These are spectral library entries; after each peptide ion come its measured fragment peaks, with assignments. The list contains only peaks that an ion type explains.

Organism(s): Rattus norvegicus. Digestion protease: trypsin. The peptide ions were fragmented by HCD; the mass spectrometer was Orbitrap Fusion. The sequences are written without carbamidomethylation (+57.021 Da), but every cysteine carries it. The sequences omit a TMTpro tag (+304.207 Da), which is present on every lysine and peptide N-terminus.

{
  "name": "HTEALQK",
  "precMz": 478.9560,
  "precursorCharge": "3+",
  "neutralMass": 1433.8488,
  "m_z": [221.640,231.097,263.159,272.164,281.679,302.135,305.214,327.680,336.685,363.199,372.204,414.278,442.273,451.320,543.321,561.368,562.352,579.379,672.363,692.462,743.400],
  "ab": [72,11,84,57,12,10,88,58,64,29,67,28,85,100,10,8,40,42,22,16,23],
  "annotation": ["b1 2+","internal-TE","b2-H2O 2+","b2 2+","y2-NH3 2+","internal-TEA","whole tag","b3-H2O 2+","b3 2+","b4-H2O 2+","b4 2+","a1","b1","y1","b2","y2-H2O","y2-NH3","y2","b3","y3","b4"]
}
Certainty: high

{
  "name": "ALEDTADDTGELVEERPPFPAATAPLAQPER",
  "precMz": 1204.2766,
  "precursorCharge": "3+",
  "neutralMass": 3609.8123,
  "m_z": [120.081,158.092,175.119,227.103,282.181,288.119,305.214,342.181,348.256,376.251,384.187,401.214,461.341,489.335,618.377,733.405,781.919,810.445,834.452,859.969,881.482,905.488,924.490,982.530,1020.515,1024.999,1038.546,1053.564,1095.088,1135.542,1188.122,1198.270,1221.657,1238.644,1296.157,1353.671,1389.189,1422.656,1431.210,1439.713,1465.778,1497.229,1561.746,1562.830,1605.809,1618.292],
  "ab": [6,6,41,6,6,7,24,5,20,58,32,18,6,29,23,46,20,19,11,31,7,10,49,10,19,13,7,7,28,21,12,12,23,100,69,9,10,8,7,41,7,10,12,35,6,8],
  "annotation": ["immonium F","y1-NH3","y1","internal-PE","internal-APL","internal-DTA","whole tag","internal-PPF","a1","b1","y3-NH3","y3","a2","b2","b3","b4","y15 2+","y7","b5","y16 2+","y8","b6","y17 2+","y9","b7","b16 2+","y19 2+","y10","y20 2+","b8","y22 2+","prec-H2O 3+","y12","y23 2+","y24 2+","y25 2+","y26 2+","b11","y27-NH3 2+","y27 2+","y14","y28 2+","y29 2+","y15","b28 2+","y30 2+"]
}
Certainty: very high

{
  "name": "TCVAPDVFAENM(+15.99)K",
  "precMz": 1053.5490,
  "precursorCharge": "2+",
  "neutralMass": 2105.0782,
  "m_z": [305.215,312.156,331.145,378.268,406.262,451.320,530.262,534.357,538.298,548.282,566.293,598.356,637.366,648.400,659.302,665.361,708.403,712.398,736.398,777.443,841.440,848.479,912.478,948.477,995.547,1019.550,1021.547,1047.545,1059.544,1094.616,1158.614,1166.618,1194.612,1265.651,1306.694,1370.694,1377.728,1394.687,1508.736],
  "ab": [41,8,4,6,45,50,4,19,16,6,53,4,45,27,5,70,11,12,100,15,7,17,7,41,19,6,35,18,5,14,5,5,14,7,31,6,8,5,6],
  "annotation": ["whole tag","internal-PDV","internal-CVA","a1","b1","y1","internal-PDVFA","y2-CH4SO","a2","b2-H2O","b2","y2","a3","y3-CH4SO","internal-PDVFAE","b3","a4","y3","b4","y4-CH4SO","y4","y5-CH4SO","y5","b6","y6-CH4SO","a7","prec-CH4SO 2+","b7","y6","y7-CH4SO","y7","a8","b8","b9","y9-CH4SO","y9","y10-CH4SO","b10","b11"]
}
Certainty: very high

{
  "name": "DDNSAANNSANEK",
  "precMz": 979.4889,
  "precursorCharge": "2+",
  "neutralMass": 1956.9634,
  "m_z": [305.214,420.241,451.320,535.269,649.311,708.347,736.342,765.441,807.378,852.471,970.484,970.974,1151.605],
  "ab": [38,45,100,75,40,34,36,28,33,37,33,66,30],
  "annotation": ["whole tag","b1","y1","b2","b3","a4","b4","y4","b5","y5","prec-H2O 2+","prec-NH3 2+","y8"]
}
Certainty: very high